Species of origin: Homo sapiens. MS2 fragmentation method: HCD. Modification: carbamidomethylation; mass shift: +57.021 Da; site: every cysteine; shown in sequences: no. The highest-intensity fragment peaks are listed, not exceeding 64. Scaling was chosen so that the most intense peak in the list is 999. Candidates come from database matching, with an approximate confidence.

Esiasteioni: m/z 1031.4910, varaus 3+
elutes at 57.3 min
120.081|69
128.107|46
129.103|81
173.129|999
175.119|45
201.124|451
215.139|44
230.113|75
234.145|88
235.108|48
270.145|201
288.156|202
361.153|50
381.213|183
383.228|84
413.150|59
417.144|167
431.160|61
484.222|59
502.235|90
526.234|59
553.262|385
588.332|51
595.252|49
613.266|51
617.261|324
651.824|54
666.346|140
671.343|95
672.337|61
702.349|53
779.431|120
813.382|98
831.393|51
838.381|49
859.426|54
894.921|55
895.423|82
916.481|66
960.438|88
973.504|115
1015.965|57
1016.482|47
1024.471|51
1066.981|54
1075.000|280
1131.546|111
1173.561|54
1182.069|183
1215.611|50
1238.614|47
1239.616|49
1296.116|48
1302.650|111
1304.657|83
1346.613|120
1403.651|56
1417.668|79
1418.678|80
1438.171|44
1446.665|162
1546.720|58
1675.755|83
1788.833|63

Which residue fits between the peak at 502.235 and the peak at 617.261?
The peaks are 115.026 apart, matching aspartate (D) with residue mass 115.027.

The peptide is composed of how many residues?
Its length is 27 residues.

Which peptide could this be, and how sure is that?
(ac)-VSLCDITITQMLEEDSNQGHLIGDFSK
Estimated probability: 0.99

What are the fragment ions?
201.124 is a2; 553.262 is y5; 617.261 is b5; 1075.000 is y19(2+); 381.213 is y3; 1182.069 is y21(2+); 666.346 is y6; 779.431 is y7; 973.504 is y9; 1131.546 is y20(2+); 1302.650 is y12; 813.382 is b7-H2O; 502.235 is b4; 234.145 is y2; 960.438 is y17(2+); 1675.755 is y15; 895.423 is y16(2+) 13C; 129.103 is y1-H2O; 1418.678 is y13 13C; 1417.668 is y13; 230.113 is int TQ; 120.081 is immonium F; 916.481 is y8; 1788.833 is y16; 484.222 is b4-H2O; 1546.720 is p(2+); 1015.965 is y18-NH3(2+); 894.921 is y16(2+); 651.824 is y12(2+); 831.393 is b7; 1024.471 is y18(2+); 361.153 is int SLC; 1215.611 is y11; 838.381 is y15(2+); 235.108 is int FS; 1296.116 is y23(2+); 1238.614 is y22(2+); 215.139 is int IT

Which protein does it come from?
M-phase inducer phosphatase 3 (CDC25C, P30307), residues 262 to 288.

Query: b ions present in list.
b4, b5 and b7.

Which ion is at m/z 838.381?
m/z 838.381: y15(2+), the last 15 residues (EEDSNQGHLIGDFSK), charge 2+.